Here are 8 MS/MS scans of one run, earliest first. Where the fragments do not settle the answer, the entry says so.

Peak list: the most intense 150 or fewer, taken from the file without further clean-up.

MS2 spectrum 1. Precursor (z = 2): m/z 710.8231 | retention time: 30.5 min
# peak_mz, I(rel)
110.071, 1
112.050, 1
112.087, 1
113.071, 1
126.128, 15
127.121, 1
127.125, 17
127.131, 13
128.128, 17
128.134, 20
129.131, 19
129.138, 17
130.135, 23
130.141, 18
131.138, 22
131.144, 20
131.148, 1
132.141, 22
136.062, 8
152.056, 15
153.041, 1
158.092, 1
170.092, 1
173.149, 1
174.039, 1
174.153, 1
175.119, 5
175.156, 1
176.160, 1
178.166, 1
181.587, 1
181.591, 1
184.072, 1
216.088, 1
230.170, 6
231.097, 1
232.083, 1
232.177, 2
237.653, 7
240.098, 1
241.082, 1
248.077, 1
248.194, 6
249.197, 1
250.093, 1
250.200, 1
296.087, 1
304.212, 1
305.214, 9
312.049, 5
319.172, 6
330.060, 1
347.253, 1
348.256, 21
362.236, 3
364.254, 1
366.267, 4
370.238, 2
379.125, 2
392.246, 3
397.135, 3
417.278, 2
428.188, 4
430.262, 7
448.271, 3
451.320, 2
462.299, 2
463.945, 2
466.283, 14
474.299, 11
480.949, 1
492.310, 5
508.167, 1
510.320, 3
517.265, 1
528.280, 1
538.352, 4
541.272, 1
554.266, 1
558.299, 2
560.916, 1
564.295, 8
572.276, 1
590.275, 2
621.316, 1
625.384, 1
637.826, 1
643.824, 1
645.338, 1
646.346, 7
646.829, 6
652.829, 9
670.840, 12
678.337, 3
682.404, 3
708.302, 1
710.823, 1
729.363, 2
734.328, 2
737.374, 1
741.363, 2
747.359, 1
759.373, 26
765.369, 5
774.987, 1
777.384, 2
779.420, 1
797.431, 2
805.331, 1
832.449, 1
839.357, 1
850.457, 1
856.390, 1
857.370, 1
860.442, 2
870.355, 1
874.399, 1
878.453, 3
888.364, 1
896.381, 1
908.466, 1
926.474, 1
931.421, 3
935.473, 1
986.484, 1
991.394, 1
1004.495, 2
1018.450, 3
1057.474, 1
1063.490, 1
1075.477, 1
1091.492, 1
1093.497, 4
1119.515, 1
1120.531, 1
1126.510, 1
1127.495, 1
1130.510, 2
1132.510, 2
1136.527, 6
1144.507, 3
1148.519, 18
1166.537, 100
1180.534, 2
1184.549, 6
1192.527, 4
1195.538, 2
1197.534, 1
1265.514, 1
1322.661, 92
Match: [+304.2071]-SGDGGSLGS[+79.9663]GSR
Estimated probability: 90%
Calculated mass: 1419.6316 Da
Explained intensity: 39%
Bonds covered: 9 of 11
Protein: Protein CDV3 (Cdv3, Q4VAA2)
Fragment matches:
mz,ion
112.087,Imm-R-NH3
126.128,reporter
127.121,reporter
127.125,reporter
127.131,reporter
128.128,reporter
128.134,reporter
129.131,reporter
129.138,reporter
130.135,reporter
130.141,reporter
131.138,reporter
131.144,reporter
131.148,reporter
132.141,reporter
158.092,y1-NH3
175.119,y1
305.214,tag ion
319.172,y3
364.254,a1
392.246,b1
558.299,y6-H3PO4
564.295,b3
621.316,b4
678.337,b5
710.823,precursor++
737.374,a6
747.359,b6-H2O
759.373,y9-H3PO4
765.369,b6
850.457,a7
860.442,b7-H2O
874.399,y10-H3PO4
878.453,b7
931.421,y11-H3PO4
935.473,b8
1004.495,b9-H3PO4

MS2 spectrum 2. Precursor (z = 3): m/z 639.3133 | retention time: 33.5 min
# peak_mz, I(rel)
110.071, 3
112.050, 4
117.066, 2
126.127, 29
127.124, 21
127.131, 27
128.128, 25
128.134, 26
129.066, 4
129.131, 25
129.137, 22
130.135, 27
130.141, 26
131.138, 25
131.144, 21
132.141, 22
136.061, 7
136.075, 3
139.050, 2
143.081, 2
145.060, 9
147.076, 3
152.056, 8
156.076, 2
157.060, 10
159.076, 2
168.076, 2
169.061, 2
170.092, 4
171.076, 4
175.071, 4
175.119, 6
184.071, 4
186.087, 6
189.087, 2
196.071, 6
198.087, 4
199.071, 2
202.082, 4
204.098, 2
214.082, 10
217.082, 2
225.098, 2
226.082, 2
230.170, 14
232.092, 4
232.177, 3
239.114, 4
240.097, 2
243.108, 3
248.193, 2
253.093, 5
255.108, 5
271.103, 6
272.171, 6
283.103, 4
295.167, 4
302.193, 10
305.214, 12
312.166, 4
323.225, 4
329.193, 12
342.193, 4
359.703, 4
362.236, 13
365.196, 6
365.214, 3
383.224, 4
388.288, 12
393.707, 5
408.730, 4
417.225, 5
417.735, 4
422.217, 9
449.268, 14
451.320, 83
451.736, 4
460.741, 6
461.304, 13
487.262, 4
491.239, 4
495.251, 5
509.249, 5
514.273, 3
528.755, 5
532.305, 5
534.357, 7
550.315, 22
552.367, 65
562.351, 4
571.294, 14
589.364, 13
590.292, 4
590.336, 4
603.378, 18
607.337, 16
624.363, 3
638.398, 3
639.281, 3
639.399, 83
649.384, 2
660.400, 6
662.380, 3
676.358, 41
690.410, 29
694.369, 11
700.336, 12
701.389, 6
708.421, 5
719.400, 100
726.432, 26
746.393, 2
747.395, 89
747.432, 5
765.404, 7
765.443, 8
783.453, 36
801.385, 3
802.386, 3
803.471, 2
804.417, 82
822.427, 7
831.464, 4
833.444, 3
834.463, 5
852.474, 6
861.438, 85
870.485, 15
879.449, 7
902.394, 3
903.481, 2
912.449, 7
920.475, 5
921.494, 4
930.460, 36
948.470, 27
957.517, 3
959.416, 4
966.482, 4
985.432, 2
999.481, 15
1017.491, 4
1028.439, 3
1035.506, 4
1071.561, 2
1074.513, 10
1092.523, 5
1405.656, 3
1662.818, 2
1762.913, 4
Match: [+304.2071]-GSTGS[+79.9663]AGGSSGSSTK[+304.2071]
Estimated probability: 75%
Competing matches: [+304.2071]-GSTGSAGGS[+79.9663]SGSSTK[+304.2071], 20%
Protein: SAFB-like transcription modulator (Sltm, Q8CH25)
Fragment matches (best match):
mz,ion
117.066,int(GS-CO)
126.127,reporter
127.124,reporter
127.131,reporter
128.128,reporter
128.134,reporter
129.066,int(AG)
129.131,reporter
129.137,reporter
130.135,reporter
130.141,reporter
131.138,reporter
131.144,reporter
132.141,reporter
145.060,int(GS)
147.076,int(SS-CO)
157.060,int(SS-H2O)
159.076,int(TG)
171.076,int(ST-H2O)
175.071,int(SS)
184.071,int(GGS-H2O)
186.087,int(AGG)
189.087,int(ST)
202.082,int(GGS)
214.082,int(GSS-H2O)
232.092,int(GSS)
305.214,tag ion
362.236,b1
383.224,y5-H2O++
449.268,b2
451.320,y1
532.305,b3-H2O
534.357,y2-H2O
550.315,b3
552.367,y2
607.337,b4
676.358,b5-H3PO4
708.421,y4-H2O
726.432,y4
747.395,b6-H3PO4
765.443,y5-H2O
783.453,y5
804.417,b7-H3PO4
852.474,y6-H2O
861.438,b8-H3PO4
870.485,y6
902.394,b7
948.470,b9-H3PO4
957.517,y7
959.416,b8
1028.439,b9-H2O
1035.506,b10-H3PO4
1071.561,y9
1092.523,b11-H3PO4

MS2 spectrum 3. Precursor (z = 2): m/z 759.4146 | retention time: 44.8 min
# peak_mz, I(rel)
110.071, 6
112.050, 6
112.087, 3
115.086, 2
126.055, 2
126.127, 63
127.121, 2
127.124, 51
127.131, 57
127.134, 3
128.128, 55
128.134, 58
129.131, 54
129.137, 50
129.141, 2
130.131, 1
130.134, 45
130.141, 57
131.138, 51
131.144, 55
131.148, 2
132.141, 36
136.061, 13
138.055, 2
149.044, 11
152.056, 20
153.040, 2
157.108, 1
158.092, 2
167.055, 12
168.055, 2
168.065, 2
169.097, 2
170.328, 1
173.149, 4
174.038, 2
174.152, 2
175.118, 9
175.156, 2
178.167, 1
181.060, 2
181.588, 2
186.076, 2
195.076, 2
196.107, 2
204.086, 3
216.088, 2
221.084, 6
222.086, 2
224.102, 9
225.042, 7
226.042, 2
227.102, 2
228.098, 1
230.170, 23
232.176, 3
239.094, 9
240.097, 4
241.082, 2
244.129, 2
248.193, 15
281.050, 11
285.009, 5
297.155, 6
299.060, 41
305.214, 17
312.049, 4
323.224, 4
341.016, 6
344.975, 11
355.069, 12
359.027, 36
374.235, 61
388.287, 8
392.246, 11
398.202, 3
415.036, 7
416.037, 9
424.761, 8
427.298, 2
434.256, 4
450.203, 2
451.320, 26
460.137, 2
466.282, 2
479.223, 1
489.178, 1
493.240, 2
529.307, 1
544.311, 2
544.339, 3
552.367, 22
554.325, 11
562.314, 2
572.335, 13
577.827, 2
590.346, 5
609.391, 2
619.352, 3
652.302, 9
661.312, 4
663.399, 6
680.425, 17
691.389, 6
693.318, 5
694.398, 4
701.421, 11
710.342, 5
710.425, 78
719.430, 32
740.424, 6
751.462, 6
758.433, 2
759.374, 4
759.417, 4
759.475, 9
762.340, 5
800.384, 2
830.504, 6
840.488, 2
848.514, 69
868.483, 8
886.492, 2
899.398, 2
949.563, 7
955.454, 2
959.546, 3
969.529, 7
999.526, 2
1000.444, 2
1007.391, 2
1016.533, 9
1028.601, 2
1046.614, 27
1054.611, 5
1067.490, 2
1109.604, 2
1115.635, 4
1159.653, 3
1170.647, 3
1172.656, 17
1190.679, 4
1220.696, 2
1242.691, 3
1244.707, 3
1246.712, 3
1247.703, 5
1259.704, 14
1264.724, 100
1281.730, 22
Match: [+304.2071]-S[+79.9663]PTPAQTK[+304.2071]
Estimated probability: 99%
Calculated mass: 1516.8148 Da
Explained intensity: 56%
Bonds covered: 7 of 7
Protein: Zinc finger CCCH domain-containing protein 18 (Zc3h18, Q0P678)
Fragment matches:
mz,ion
126.127,reporter
127.121,reporter
127.124,reporter
127.131,reporter
127.134,reporter
128.128,reporter
128.134,reporter
129.131,reporter
129.137,reporter
129.141,reporter
130.131,reporter
130.134,reporter
130.141,reporter
131.138,reporter
131.144,reporter
131.148,reporter
132.141,reporter
297.155,int(PAQ)
305.214,tag ion
398.202,int(TPAQ)
424.761,y5++
451.320,y1
466.282,y6-H2O++
552.367,y2
572.335,b3-H3PO4
652.302,b3-H2O
663.399,y3-NH3
680.425,y3
710.425,precursor-H3PO4++
740.424,b5-H3PO4
751.462,y4
759.417,precursor++
830.504,y5-H2O
848.514,y5
868.483,b6-H3PO4
949.563,y6
969.529,b7-H3PO4
1028.601,y7-H2O
1046.614,y7

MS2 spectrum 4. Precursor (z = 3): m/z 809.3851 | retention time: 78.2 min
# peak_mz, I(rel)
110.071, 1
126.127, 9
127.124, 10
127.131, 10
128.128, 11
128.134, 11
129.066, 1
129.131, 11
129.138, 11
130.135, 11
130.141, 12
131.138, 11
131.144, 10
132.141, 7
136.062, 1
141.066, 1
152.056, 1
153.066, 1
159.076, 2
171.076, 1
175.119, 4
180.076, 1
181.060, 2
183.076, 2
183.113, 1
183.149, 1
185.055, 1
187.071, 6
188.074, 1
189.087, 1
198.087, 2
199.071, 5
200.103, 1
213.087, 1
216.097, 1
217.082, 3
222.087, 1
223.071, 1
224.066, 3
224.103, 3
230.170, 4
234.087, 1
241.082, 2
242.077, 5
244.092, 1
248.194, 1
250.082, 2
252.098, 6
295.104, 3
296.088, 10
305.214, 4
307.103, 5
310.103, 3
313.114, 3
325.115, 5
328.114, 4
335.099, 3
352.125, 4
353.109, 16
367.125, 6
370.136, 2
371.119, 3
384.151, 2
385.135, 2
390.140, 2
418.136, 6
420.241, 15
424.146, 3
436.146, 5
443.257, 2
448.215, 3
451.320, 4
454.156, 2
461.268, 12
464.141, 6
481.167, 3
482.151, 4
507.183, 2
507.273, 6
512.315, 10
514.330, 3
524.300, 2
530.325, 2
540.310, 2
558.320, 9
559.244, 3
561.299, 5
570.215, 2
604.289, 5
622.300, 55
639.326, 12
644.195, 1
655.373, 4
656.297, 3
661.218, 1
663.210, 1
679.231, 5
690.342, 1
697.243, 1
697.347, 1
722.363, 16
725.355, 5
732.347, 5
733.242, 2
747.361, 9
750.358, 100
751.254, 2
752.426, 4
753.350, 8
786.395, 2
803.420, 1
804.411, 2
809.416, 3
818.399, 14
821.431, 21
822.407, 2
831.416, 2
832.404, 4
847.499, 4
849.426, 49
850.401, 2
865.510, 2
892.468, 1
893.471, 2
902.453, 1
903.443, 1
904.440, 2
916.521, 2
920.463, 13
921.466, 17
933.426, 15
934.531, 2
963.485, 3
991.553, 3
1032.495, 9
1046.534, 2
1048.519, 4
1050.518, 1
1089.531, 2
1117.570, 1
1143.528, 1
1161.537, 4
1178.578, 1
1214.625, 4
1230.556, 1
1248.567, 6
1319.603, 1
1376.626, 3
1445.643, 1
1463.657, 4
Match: [+304.2071]-SS[+79.9663]PPPLSGASEVDAGELGSER
Estimated probability: 90%
Competing matches: [+304.2071]-S[+79.9663]SPPPLSGASEVDAGELGSER, 10%
Calculated mass: 2425.1335 Da
Explained intensity: 32%
Bonds covered: 17 of 20
Protein: Protein C-mannosyl-transferase DPY19L1 (Dpy19l1, A6X919)
Fragment matches (best match):
mz,ion
126.127,reporter
127.124,reporter
127.131,reporter
128.128,reporter
128.134,reporter
129.131,reporter
129.138,reporter
130.135,reporter
130.141,reporter
131.138,reporter
131.144,reporter
132.141,reporter
175.119,y1
216.097,y4-NH3++
244.092,int(DAG)
305.214,tag ion
448.215,y4
461.268,b2-H3PO4
558.320,b3-H3PO4
559.244,b2
561.299,y5
655.373,b4-H3PO4
656.297,b3
690.342,y6
725.355,a4
747.361,y7
752.426,b5-H3PO4
753.350,b4
818.399,y8
822.407,a5
850.401,b5
865.510,b6-H3PO4
933.426,y9
963.485,b6
1032.495,y10
1050.518,b7
1089.531,b8-H2O
1143.528,y11-H2O
1161.537,y11
1178.578,b9
1230.556,y12-H2O
1248.567,y12
1319.603,y13
1376.626,y14
1445.643,y15-H2O
1463.657,y15

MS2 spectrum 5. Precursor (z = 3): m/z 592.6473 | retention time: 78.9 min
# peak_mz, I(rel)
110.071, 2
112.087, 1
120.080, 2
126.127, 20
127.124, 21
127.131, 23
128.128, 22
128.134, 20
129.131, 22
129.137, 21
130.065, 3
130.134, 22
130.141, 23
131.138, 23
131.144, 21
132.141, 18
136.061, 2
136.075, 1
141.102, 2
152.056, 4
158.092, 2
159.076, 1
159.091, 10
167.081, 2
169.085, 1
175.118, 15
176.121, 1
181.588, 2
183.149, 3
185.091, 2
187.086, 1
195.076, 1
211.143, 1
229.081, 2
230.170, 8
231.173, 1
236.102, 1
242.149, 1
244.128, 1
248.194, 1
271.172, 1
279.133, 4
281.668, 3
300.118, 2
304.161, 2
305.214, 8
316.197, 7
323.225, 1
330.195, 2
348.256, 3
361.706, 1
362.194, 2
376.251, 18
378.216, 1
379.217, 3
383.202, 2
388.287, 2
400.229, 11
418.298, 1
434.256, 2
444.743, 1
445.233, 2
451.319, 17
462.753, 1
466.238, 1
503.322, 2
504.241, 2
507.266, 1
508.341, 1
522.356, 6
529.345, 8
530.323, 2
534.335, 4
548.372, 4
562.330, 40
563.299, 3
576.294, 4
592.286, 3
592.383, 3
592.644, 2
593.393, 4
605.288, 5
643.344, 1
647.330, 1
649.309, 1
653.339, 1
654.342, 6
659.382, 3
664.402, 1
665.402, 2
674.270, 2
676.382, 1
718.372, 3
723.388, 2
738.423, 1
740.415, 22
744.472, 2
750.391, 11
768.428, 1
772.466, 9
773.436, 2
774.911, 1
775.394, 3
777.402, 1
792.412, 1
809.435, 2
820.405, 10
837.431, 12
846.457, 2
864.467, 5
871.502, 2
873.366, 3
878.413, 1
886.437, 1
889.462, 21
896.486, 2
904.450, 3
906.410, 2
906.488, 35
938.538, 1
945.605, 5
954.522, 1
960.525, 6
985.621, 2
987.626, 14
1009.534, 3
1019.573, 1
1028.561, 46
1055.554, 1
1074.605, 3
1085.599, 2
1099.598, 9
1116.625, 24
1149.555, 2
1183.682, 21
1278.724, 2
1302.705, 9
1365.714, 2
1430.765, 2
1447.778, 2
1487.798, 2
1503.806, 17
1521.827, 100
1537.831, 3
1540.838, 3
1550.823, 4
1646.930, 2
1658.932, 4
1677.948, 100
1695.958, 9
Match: [+304.2071]-AWPLPS[+79.9663]PSRPQR
Estimated probability: 99%
Calculated mass: 1774.9204 Da
Explained intensity: 44%
Bonds covered: 7 of 11
Protein: Tight junction-associated protein 1 (Tjap1, Q9DCD5)
Fragment matches:
mz,ion
112.087,Imm-R-NH3
126.127,reporter
127.124,reporter
127.131,reporter
128.128,reporter
128.134,reporter
129.131,reporter
129.137,reporter
130.134,reporter
130.141,reporter
131.138,reporter
131.144,reporter
132.141,reporter
158.092,y1-NH3
159.091,Imm-W
175.118,y1
176.121,y1 isotope
305.214,tag ion
348.256,a1
361.706,y6-H2O++
362.194,y6-NH3++
376.251,b1
383.202,y3-NH3
400.229,y3
534.335,a2
562.330,b2
592.644,precursor+++
659.382,b3
723.388,y6-NH3
740.415,y6
744.472,a4
772.466,b4
792.412,b11-H2O++
809.435,y7-H3PO4
906.488,y8-H3PO4
938.538,b6-H3PO4
1019.573,y9-H3PO4
1116.625,y10-H3PO4
1278.724,b9-H3PO4
1302.705,y11-H3PO4

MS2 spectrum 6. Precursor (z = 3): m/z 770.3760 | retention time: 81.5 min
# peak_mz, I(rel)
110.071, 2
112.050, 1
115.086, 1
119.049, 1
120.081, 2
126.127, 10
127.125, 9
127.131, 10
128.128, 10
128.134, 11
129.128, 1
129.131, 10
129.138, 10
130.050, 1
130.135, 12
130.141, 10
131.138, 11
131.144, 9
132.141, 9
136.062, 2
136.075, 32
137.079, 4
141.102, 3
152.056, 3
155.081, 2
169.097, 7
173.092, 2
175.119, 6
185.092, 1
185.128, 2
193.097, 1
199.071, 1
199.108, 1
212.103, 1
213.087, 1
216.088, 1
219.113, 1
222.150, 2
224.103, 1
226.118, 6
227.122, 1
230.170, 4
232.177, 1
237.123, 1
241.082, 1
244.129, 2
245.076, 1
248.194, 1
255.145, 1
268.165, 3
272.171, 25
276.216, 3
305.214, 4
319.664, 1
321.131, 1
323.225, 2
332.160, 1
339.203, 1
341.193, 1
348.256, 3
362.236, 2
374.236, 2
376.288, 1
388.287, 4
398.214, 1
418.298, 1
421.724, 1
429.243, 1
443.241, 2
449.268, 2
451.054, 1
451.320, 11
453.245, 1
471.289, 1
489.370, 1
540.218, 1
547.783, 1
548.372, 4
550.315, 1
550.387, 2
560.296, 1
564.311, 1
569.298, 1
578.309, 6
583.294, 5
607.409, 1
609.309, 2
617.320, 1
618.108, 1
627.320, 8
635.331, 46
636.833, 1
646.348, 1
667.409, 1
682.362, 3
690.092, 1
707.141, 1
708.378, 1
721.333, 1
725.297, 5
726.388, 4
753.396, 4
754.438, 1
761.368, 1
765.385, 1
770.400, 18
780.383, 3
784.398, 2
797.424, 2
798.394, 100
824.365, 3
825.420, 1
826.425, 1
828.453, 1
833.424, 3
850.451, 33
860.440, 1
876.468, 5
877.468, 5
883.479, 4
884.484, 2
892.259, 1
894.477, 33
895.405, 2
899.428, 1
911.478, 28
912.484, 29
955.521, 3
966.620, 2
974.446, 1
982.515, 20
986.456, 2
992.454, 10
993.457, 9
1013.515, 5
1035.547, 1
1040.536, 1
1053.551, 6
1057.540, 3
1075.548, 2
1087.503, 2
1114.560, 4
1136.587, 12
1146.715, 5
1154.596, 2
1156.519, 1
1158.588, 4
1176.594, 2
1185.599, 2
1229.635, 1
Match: [+304.2071]-GSEGYLAATYPAVGQTS[+79.9663]PR
Estimated probability: 95%
Calculated mass: 2308.1061 Da
Explained intensity: 76%
Bonds covered: 16 of 18
Protein: Neurofibromin (Nf1, Q04690)
Fragment matches:
mz,ion
126.127,reporter
127.125,reporter
127.131,reporter
128.128,reporter
128.134,reporter
129.128,reporter
129.131,reporter
129.138,reporter
130.135,reporter
130.141,reporter
131.138,reporter
131.144,reporter
132.141,reporter
136.075,Imm-Y
137.079,Imm-Y isotope
141.102,int(PA-CO)
155.081,int(AT-H2O)
169.097,int(PA)
173.092,int(AT)
175.119,y1
185.128,int(LA)
226.118,int(AAT-H2O)
227.122,int(AAT-H2O) isotope
244.129,int(AAT)
255.145,y2-NH3
268.165,int(PAV)
272.171,y2
305.214,tag ion
332.160,int(YPA)
341.193,y3-H3PO4
362.236,b1
449.268,b2
453.245,int(PAVGQ)
540.218,y4
550.315,a3
560.296,b3-H2O
578.309,b3
617.320,b4-H2O
627.320,y6-H3PO4
635.331,b4
725.297,y6
726.388,y7-H3PO4
770.400,a5
780.383,b5-H2O
797.424,y8-H3PO4
798.394,b5
824.365,y7
883.479,a6
884.484,a6 isotope
894.477,y9-H3PO4
895.405,y8
911.478,b6
912.484,b6 isotope
974.446,y18++
982.515,b7
992.454,y9
993.457,y9 isotope
1035.547,b8-H2O
1053.551,b8
1057.540,y10-H3PO4
1136.587,b9-H2O
1154.596,b9
1158.588,y11-H3PO4
1229.635,y12-H3PO4

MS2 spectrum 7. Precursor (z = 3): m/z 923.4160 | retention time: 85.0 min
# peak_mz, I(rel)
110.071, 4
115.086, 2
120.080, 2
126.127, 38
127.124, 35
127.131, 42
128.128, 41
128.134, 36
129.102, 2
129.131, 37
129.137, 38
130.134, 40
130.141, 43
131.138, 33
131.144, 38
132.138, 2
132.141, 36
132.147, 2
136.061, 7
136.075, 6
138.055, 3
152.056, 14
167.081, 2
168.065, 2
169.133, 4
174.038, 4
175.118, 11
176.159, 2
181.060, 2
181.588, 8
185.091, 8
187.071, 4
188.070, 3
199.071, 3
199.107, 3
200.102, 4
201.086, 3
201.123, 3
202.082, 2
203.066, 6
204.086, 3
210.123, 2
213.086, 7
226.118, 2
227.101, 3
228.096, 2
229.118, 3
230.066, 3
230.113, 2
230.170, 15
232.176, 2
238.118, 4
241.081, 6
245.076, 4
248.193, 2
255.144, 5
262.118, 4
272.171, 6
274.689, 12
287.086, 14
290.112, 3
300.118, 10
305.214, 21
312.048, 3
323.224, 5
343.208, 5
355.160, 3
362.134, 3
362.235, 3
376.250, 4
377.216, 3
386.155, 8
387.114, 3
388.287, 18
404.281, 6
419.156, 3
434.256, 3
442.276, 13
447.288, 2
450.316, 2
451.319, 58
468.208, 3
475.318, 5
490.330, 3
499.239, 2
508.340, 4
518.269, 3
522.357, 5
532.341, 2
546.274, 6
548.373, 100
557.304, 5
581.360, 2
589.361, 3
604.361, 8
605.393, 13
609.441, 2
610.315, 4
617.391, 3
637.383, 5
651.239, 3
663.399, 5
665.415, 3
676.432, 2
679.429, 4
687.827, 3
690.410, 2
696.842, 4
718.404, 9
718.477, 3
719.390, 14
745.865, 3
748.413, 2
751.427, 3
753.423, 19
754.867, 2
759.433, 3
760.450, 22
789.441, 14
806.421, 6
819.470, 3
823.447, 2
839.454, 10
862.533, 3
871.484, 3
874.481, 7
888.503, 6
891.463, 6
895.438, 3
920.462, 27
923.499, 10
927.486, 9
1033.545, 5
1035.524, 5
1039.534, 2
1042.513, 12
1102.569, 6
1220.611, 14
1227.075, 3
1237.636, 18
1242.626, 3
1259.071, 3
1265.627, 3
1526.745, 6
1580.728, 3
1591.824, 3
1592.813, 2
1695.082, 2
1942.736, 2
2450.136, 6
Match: [+304.2071]-GLEDSNIS[+79.9663]YGS[+79.9663]YEEPDPK[+304.2071]
Estimated probability: 50%
Competing matches: [+304.2071]-GLEDSNIS[+79.9663]YGSY[+79.9663]EEPDPK[+304.2071], 25%; [+304.2071]-GLEDSNISYGS[+79.9663]Y[+79.9663]EEPDPK[+304.2071], 15%
Protein: Transcription initiation factor TFIID subunit 1 (Taf1, Q80UV9)
Fragment matches (best match):
mz,ion
126.127,reporter
127.124,reporter
127.131,reporter
128.128,reporter
128.134,reporter
129.131,reporter
129.137,reporter
130.134,reporter
130.141,reporter
131.138,reporter
131.144,reporter
132.138,reporter
132.141,reporter
132.147,reporter
136.075,Imm-Y
274.689,y2++
305.214,tag ion
362.235,b1
451.319,y1
475.318,b2
548.373,y2
604.361,b3
663.399,y3
719.390,b4
760.450,y4
806.421,b5
871.484,y5-H2O
920.462,b6
1033.545,b7
1102.569,b8-H3PO4
1265.627,b9-H3PO4

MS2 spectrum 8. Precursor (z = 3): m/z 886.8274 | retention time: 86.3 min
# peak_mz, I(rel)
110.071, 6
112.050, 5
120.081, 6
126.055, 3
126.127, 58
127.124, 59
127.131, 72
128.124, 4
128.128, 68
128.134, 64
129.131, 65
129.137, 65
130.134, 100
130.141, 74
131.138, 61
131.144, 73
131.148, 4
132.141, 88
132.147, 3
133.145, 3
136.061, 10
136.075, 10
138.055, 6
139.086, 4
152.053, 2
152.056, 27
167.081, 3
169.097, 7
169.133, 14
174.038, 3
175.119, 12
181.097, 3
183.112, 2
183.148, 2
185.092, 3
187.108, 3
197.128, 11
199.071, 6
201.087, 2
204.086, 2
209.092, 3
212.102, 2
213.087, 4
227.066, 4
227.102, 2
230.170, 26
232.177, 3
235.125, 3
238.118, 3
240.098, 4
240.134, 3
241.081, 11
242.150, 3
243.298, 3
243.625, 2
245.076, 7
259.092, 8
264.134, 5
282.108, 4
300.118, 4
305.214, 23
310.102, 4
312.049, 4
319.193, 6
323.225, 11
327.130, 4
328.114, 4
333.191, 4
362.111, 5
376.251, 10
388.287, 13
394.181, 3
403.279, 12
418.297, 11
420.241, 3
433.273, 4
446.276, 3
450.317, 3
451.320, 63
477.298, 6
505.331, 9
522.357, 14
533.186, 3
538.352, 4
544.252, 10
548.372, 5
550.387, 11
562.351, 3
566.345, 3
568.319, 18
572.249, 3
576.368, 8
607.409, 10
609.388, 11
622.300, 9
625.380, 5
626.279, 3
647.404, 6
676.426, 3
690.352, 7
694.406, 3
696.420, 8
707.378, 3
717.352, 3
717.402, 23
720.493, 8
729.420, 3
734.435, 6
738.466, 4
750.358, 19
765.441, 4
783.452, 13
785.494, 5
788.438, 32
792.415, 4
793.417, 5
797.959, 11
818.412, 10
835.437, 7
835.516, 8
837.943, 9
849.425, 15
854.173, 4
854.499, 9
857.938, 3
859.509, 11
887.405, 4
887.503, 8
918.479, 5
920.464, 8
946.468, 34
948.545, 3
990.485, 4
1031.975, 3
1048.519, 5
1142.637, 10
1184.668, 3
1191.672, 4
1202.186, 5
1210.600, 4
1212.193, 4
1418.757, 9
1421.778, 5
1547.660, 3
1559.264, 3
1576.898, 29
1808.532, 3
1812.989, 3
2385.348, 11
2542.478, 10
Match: [+304.2071]-ATVASS[+79.9663]SQK[+304.2071]FQDLGVK[+304.2071]
Estimated probability: 65%
Competing matches: [+304.2071]-ATVASSS[+79.9663]QK[+304.2071]FQDLGVK[+304.2071], 30%
Protein: Septin-9 (Septin9, Q80UG5)
Fragment matches (best match):
mz,ion
120.081,Imm-F
126.127,reporter
127.124,reporter
127.131,reporter
128.124,reporter
128.128,reporter
128.134,reporter
129.131,reporter
129.137,reporter
130.134,reporter
130.141,reporter
131.138,reporter
131.144,reporter
131.148,reporter
132.141,reporter
132.147,reporter
133.145,reporter
305.214,tag ion
376.251,b1
451.320,y1
477.298,b2
548.372,a3
550.387,y2
576.368,b3
607.409,y3
647.404,b4
720.493,y4
734.435,b5
835.516,y5
854.173,precursor-H3PO4+++

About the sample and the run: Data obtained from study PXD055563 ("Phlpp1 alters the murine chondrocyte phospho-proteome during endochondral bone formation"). Organism(s): Mus musculus. Proteins were proteolysed with trypsin. Run on Orbitrap Fusion Lumos.